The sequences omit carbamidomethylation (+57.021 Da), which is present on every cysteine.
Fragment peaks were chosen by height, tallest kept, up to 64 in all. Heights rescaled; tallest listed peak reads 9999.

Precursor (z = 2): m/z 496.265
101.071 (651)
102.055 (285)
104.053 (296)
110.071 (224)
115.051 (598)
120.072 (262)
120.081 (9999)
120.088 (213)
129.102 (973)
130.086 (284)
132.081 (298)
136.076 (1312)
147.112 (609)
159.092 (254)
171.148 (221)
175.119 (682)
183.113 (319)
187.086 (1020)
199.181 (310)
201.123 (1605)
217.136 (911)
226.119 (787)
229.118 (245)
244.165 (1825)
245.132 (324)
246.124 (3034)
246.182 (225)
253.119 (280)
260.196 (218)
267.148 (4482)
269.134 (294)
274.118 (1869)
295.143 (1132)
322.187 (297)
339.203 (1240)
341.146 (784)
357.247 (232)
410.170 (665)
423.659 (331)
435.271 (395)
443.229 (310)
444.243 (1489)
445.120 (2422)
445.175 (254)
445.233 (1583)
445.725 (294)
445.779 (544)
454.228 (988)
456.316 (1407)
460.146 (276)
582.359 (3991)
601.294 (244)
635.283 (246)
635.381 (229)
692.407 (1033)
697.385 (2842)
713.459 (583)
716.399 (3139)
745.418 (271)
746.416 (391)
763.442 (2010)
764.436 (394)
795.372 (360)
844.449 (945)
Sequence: FFDPQIPK (confident)
Elemental formula: C49H70N10O12
Theoretical neutral mass: 990.5175 Da
Explained intensity: 49%
Bonds covered: 6 of 7
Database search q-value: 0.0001
Protein: Beta-casein (CSN2, P05814)
Observed mass: 990.515 Da
Residues the ladder does not order: P4-Q5
Fragment ions: 101.071 imm. Q, 120.081 imm. F, 129.102 y1-H2O, 130.086 y1-NH3, 147.112 y1, 226.119 PQ internal, 244.165 y2, 267.148 a2, 295.143 b2, 339.203 PQI internal, 341.146 DPQ internal, 357.247 y3, 410.170 b3, 454.228 DPQI internal, 582.359 y5, 635.283 b5, 697.385 y6, 844.449 y7

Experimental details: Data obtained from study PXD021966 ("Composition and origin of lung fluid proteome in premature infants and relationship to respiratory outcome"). The sample was prepared from Homo sapiens. Conditions of this sample: material: tracheal aspirate; clinical group: intubated premature infant with lung injury. Proteolysis was carried out with trypsin. Mass spectrometer Q Exactive, fragmentation HCD.